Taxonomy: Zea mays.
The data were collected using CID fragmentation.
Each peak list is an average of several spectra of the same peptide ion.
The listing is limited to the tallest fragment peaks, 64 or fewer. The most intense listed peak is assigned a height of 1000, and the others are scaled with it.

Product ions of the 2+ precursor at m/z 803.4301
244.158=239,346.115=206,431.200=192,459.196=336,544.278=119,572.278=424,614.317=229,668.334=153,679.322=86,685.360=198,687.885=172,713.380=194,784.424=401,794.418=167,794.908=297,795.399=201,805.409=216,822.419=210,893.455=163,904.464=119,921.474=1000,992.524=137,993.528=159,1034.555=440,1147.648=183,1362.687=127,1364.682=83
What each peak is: 244.158 -> y2; 614.317 -> y6; 713.380 -> y7; 784.424 -> y8; 921.474 -> y9; 1034.555 -> y10; 1147.648 -> y11; 687.885 -> y13²⁺; 346.115 -> b3; 459.196 -> b4; 572.278 -> b5; 685.360 -> b6; 822.419 -> b7; 893.455 -> b8; 992.524 -> b9; 1362.687 -> b13; 904.464 -> y9-NH3; 668.334 -> b6-NH3; 805.409 -> b7-NH3; 431.200 -> a4; 544.278 -> a5; 794.418 -> p-H2O²⁺; 794.908 -> p-NH3²⁺; 795.399 -> p-NH3²⁺+i; 993.528 -> b9+i
Possible peptides: {"AC(+57.02)NLLLHAVNAGQPK": "99%"}
Modified residues: carbamidomethylation on C2 | Theoretical neutral mass: 1604.8457 Da | Cleavages seen: 9 of 14 | Order not fixed by the main ion series: A1-C2, N10-Q13, P14-K15